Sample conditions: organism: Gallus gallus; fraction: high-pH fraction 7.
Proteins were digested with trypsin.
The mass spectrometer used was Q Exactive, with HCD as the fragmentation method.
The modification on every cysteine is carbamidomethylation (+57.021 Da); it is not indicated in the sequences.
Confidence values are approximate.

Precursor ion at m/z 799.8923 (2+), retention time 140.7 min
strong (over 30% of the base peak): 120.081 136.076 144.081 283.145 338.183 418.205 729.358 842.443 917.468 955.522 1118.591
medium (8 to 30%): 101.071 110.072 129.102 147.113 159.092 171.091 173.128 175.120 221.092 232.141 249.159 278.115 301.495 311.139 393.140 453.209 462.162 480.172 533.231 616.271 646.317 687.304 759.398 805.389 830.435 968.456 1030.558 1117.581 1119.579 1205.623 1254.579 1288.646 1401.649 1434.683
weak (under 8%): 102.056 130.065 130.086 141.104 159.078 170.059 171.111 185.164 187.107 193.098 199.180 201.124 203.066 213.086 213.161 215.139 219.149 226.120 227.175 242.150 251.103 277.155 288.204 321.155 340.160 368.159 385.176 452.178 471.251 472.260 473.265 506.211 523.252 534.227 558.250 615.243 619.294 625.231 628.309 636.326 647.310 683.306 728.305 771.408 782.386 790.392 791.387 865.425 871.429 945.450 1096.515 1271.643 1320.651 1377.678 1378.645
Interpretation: FYGNSLSAILDGEGR (very high, 99%)
Modified residues: none | Chemical formula: C70H107N19O24 | Calculated monoisotopic mass: 1597.7736 Da | Mass error: -2.2 ppm | Cleavages seen: 12 of 14 | Protein: Oxysterol-binding protein (OSBPL8, A0A8V0YMJ1) | Residues: 551-565 | Neutral mass: 1597.770 Da
Ion assignments: 102.056 (E immonium) | 120.081 (F immonium) | 136.076 (Y immonium) | 175.120 (y1) | 232.141 (y2) | 283.145 (a2) | 311.139 (b2) | 340.160 (a3) | 368.159 (b3) | 418.205 (y4) | 533.231 (y5) | 628.309 (y6-H2O) | 646.317 (y6) | 759.398 (y7) | 791.387 (precursor-NH3^2) | 830.435 (y8) | 917.468 (y9) | 1030.558 (y10) | 1117.581 (y11) | 1288.646 (y13) | 1434.683 (y14-NH3)